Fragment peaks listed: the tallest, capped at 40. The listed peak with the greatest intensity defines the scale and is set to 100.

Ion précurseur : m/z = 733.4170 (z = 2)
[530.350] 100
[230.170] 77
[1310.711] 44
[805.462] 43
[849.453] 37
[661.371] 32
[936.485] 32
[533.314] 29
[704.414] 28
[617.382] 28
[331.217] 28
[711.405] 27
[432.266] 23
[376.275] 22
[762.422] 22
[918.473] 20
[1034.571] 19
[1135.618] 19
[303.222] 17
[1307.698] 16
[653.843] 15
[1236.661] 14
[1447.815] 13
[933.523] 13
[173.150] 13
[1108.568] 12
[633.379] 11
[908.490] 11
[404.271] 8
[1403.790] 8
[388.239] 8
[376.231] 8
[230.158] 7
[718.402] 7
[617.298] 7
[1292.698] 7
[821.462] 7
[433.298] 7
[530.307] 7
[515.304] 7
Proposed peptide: [+229.1629]-TTTQTSSPGK[+229.1629]
Confidence: 99%
Runners-up: none
Modified residues: a TMT 6/10/11-plex tag on the N-terminus and a TMT 6/10/11-plex tag on K10
Elemental formula: C56[13C]8H110N14[15N]2O22
Matched intensity: 75%
Bond coverage: 9 of 9
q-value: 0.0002
Protein: Torsin-1A-interacting protein 1 (TOR1AIP1, A0A8I3MKN8)
Location: 316-325
Organism: Canis lupus
Peak labels:
  376.275 y(1)
  433.298 y(2)
  530.350 y(3)
  617.382 y(4)
  704.414 y(5)
  805.462 y(6)
  933.523 y(7)
  1034.571 y(8)
  1135.618 y(9)
  331.217 b(1)
  432.266 b(2)
  533.314 b(3)
  661.371 b(4)
  762.422 b(5)
  849.453 b(6)
  936.485 b(7)
  515.304 b(3)-H2O
  918.473 b(7)-H2O
  303.222 a(1)
  404.271 a(2)
  633.379 a(4)
  821.462 a(6)
  908.490 a(7)
  230.170 whole tag

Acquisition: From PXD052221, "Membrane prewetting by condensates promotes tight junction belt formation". The biological material was derived from Canis lupus familiaris. Sample conditions: strain: MDCK-II. Cleaved with trypsin. The instrument used was Orbitrap Fusion Lumos.